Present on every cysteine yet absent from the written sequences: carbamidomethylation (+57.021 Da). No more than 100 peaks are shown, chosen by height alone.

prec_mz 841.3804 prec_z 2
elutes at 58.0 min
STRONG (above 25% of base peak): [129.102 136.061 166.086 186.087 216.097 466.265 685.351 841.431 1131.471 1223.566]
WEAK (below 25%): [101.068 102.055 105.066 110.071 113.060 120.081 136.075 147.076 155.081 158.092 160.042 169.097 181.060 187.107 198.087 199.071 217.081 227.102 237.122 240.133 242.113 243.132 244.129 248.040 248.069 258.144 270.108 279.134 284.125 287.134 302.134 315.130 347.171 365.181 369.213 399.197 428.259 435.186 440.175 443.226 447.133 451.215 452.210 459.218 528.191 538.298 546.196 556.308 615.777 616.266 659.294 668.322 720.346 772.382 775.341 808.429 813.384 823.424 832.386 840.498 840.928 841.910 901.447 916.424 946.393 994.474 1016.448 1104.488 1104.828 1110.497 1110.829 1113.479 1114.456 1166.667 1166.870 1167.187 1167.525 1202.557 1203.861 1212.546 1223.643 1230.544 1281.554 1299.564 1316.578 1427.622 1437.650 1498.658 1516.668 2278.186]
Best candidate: NAEKLESEDDVSQAF
Estimated confidence: near certain, 99%
PTMs: none; Chemical formula: C70H108N18O30; Calculated monoisotopic mass: 1680.7479 Da; Intensity explained: 48%; Observed mass: 1680.746 Da; Order taken from the database: N1-A2
Peak labels: 102.055 = immonium E, 120.081 = immonium F, 158.092 = a2, 166.086 = y1, 169.097 = internal VS-H2O, 186.087 = b2, 187.107 = internal VS, 198.087 = internal SQ-H2O, 199.071 = internal ES-H2O, 216.097 = internal SQ, 217.081 = internal ES, 237.122 = y2, 240.133 = internal EK-H2O, 243.132 = internal LE, 258.144 = internal EK, 284.125 = internal DVS-H2O, 287.134 = a3, 302.134 = internal DVS, 315.130 = b3, 347.171 = y3-H2O, 365.181 = y3, 435.186 = y4-NH3, 443.226 = b4, 447.133 = internal SEDD, 451.215 = b8++, 452.210 = y4, 538.298 = b5-H2O, 556.308 = b5, 615.777 = b11++, 659.294 = b12++, 668.322 = b6-NH3, 685.351 = b6, 772.382 = b7, 1016.448 = b9, 1114.456 = b10-NH3, 1131.471 = b10, 1202.557 = a11, 1212.546 = b11-H2O, 1230.544 = b11, 1299.564 = b12-H2O, 1427.622 = b13-H2O, 1498.658 = b14-H2O, 1516.668 = b14

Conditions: organism=Mus musculus. The workflow contained no protease digestion step. Note that the instrument was Q Exactive.